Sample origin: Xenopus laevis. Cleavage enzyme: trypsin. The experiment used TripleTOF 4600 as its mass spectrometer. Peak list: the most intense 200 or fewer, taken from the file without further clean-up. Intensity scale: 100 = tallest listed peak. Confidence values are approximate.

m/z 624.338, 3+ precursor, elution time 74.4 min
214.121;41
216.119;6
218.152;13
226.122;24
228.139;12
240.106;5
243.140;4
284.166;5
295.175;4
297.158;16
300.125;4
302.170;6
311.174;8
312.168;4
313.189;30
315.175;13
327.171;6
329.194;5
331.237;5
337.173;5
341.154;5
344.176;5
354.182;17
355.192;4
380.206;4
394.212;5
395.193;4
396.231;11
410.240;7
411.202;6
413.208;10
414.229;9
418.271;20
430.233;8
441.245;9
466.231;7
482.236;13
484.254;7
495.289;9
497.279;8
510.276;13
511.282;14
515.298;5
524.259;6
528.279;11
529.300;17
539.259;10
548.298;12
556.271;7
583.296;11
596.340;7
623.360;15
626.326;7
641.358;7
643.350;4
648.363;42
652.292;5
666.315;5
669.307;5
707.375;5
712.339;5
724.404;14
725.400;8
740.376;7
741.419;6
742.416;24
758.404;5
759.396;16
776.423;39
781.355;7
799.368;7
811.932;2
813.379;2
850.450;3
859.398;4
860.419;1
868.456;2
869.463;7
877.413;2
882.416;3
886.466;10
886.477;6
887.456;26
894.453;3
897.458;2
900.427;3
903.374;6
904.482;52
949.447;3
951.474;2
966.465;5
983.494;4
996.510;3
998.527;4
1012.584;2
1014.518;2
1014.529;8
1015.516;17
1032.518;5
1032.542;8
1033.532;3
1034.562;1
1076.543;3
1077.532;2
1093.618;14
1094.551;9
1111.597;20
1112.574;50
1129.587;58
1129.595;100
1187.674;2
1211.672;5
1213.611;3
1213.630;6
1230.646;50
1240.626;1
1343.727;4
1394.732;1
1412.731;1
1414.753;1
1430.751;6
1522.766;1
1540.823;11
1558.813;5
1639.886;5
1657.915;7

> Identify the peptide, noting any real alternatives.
{"NVVQSITPQQQTESIAK": "very high"}

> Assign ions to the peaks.
y2 = 218.152, y3 = 331.237, y4 = 418.271, y6 = 648.363, y7 = 776.423, y8 = 904.482, y9 = 1032.542, y10 = 1129.587, y11 = 1230.646, y12 = 1343.727, y13 = 1430.751, y14 = 1558.813, b2 = 214.121, b3 = 313.189, b4 = 441.245, b5 = 528.279, b6 = 641.358, b7 = 742.416, y5-H2O = 529.300, y7-H2O = 758.404, y7-NH3 = 759.396, y7-NH3++ = 380.206, y8-H2O = 886.466, y8-NH3 = 887.456, y9-H2O = 1014.529, y9-NH3 = 1015.516, y10-H2O = 1111.597, y10-NH3 = 1112.574, y11-NH3 = 1213.630, y13-NH3++ = 707.375, y14-H2O = 1540.823, y15-H2O = 1639.886, b3-H2O = 295.175, b5-H2O = 510.276, b7-H2O = 724.404, b14-H2O = 1522.766, internal PQ = 226.122, internal TPQ = 327.171, internal PQQ = 354.182, internal QSIT = 430.233